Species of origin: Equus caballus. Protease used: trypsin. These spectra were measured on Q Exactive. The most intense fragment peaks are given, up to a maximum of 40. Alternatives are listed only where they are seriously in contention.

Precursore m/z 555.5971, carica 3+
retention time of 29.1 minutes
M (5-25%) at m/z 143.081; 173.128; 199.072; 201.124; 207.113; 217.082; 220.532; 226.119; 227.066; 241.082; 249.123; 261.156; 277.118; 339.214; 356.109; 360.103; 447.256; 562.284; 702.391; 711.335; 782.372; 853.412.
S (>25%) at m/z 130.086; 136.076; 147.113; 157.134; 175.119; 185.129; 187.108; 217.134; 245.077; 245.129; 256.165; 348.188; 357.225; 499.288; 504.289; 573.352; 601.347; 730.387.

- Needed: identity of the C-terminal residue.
  Lysine (K).

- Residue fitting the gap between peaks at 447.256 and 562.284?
  They sit 115.028 apart, and that matches aspartate (D) (residue mass 115.027).

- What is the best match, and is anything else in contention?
  - RISPFEEDEDVSNK (0.99)

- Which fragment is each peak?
  b3 (357.225) | b5 (601.347) | y3 (348.188) | a5 (573.352) | y1 (147.113) | y1-NH3 (130.086) | b6 (730.387) | b3-H2O (339.214) | y2 (261.156) | internal-DED (360.103) | y4 (447.256) | y5 (562.284) | a6 (702.391)

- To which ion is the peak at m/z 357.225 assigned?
  The ion observed at m/z 357.225 is b3. It represents the first 3 residues (RIS), charge 1+.

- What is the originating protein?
  Syndecan (SDC4, A0A9L0RVY5), residues 120 to 133.

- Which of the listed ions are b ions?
  b3, b5 and b6.